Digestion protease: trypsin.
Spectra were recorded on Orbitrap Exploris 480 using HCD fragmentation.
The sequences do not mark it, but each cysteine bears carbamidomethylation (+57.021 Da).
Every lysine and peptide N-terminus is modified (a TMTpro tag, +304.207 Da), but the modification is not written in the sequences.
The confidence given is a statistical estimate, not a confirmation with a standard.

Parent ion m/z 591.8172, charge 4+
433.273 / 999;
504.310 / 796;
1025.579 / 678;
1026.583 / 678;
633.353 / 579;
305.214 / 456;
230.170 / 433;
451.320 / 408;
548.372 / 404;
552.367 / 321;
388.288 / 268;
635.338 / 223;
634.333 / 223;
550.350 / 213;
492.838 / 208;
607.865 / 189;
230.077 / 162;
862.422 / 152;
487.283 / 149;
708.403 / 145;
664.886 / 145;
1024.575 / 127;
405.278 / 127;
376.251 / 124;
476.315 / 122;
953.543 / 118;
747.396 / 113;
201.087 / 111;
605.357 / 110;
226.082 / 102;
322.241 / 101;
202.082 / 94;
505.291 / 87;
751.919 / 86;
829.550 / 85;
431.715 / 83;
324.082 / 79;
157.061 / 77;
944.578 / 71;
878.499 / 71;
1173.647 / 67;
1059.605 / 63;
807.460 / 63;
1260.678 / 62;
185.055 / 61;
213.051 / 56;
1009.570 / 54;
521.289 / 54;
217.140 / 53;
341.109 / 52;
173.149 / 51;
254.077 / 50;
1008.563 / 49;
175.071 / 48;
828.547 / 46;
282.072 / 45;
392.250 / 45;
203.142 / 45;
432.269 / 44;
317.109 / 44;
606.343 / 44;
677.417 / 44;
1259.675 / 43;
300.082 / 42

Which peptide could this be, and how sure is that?
QAENDSSNDDKTK
How sure: 99%

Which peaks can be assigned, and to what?
internal SS-H2O = 157.06 | internal SS = 175.07 | internal AE = 201.09 | internal SN = 202.08 | internal ND = 230.08 | tag ion = 305.21 | internal NDS = 317.11 | a1+ = 405.28 | b1+ = 433.27 | y1+ = 451.32 | a2+ = 476.32 | b2-NH3+ = 487.28 | y3++ = 492.84 | b2+ = 504.31 | y4++ = 550.35 | y2+ = 552.37 | a3+ = 605.36 | y5++ = 607.87 | b3+ = 633.35 | y6++ = 664.89 | y7++ = 708.40 | b4+ = 747.40 | y8++ = 751.92 | b5+ = 862.42